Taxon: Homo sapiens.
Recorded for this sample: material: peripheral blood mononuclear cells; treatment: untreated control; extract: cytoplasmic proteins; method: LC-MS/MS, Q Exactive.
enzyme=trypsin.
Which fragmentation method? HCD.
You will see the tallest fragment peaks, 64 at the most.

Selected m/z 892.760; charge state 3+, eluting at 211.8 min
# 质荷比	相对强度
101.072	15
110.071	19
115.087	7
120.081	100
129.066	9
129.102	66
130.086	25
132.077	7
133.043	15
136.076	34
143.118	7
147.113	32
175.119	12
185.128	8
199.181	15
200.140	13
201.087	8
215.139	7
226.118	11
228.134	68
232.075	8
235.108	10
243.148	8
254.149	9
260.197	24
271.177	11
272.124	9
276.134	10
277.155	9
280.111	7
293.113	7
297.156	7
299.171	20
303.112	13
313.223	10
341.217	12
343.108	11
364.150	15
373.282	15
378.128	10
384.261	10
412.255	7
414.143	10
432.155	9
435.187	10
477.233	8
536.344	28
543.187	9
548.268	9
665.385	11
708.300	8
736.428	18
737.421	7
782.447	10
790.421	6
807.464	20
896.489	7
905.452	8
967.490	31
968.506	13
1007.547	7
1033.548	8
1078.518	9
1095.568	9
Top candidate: GGILANKQNC[+57.0215]FDDFQC[+57.0215]AAEYLIK isolated at M+1 (confidence 0.90)
Calculated mass: 2674.2520 Da
Taxon: Homo sapiens
Residues whose order the peaks leave open: G1-I3, N6-Q8, C10-F14
Peak identities: 120.081 [imm(F)], 228.134 [b3+], 129.102 [y1-H2O+], 136.076 [imm(Y)], 147.113 [y1+], 967.490 [y8+], 536.344 [y4+], 130.086 [y1-NH3+], 260.197 [y2+], 807.464 [y7+], 299.171 [LAN internal], 736.428 [y6+], 373.282 [y3+], 364.150 [AEY internal], 133.043 [imm(C(cam))], 101.072 [imm(Q)], 303.112 [C[+57.0215]AA internal], 200.140 [a3+], 341.217 [b4+], 665.385 [y5+], 276.134 [FQ internal], 782.447 [b8+], 384.261 [a5+], 378.128 [FDD internal], 435.187 [AAEY internal], 313.223 [a4+], 432.155 [C[+57.0215]AAE internal], 277.155 [YL internal], 1095.568 [y9+], 1078.518 [y9-NH3+], 272.124 [AAE internal], 185.128 [LA internal], 201.087 [AE internal], 232.075 [C[+57.0215]A internal], 477.233 [AEYL internal], 293.113 [EY internal], 896.489 [b9+], 412.255 [b5+], 790.421 [y7-NH3+]